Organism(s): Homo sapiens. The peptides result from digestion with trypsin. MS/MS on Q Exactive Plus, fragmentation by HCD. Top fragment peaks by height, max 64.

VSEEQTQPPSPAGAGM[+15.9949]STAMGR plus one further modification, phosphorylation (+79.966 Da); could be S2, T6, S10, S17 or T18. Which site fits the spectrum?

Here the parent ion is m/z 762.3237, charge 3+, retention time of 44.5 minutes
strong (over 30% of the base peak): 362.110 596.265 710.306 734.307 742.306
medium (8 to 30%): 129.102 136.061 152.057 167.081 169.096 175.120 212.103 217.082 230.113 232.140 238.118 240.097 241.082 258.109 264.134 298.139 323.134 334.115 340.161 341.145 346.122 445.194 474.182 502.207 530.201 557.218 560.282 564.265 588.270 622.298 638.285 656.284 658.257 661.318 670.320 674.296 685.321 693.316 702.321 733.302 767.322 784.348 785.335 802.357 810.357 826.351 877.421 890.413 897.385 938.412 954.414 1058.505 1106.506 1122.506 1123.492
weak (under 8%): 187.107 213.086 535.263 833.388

VSEEQTQPPS[+79.9663]PAGAGM[+15.9949]STAMGR, with S10 as the site. Looking at b6 at 674.296, y15++ at 742.306 and b7 at 802.357, the match is with S10, not with T6. S10 accounts for y6 at 622.298, y10 at 954.414 and y12 at 1122.506, which S17 cannot do. The ions b4 at 445.194, y15++ at 742.306 and b7 at 802.357 fit S10 and not S2.

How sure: high
Peaks accounted for: 169.096 is b2-H2O, 175.120 is y1, 187.107 is b2, 232.140 is y2, 298.139 is b3-H2O, 346.122 is int(SEE), 362.110 is int(PPS[+79.9663]), 445.194 is b4, 474.182 is int(SEEQ), 530.201 is int(PPS[+79.9663]PA), 535.263 is y5, 596.265 is y13-H3PO4++, 622.298 is y6, 656.284 is b6-H2O, 674.296 is b6, 693.316 is y15-H3PO4++, 710.306 is y15-CH4SO++, 733.302 is y15-H2O++, 742.306 is y15++, 784.348 is b7-H2O, 785.335 is b7-NH3, 802.357 is b7, 826.351 is y8, 833.388 is y9-CH4SO, 890.413 is y10-CH4SO, 897.385 is y9, 954.414 is y10, 1058.505 is y12-CH4SO, 1122.506 is y12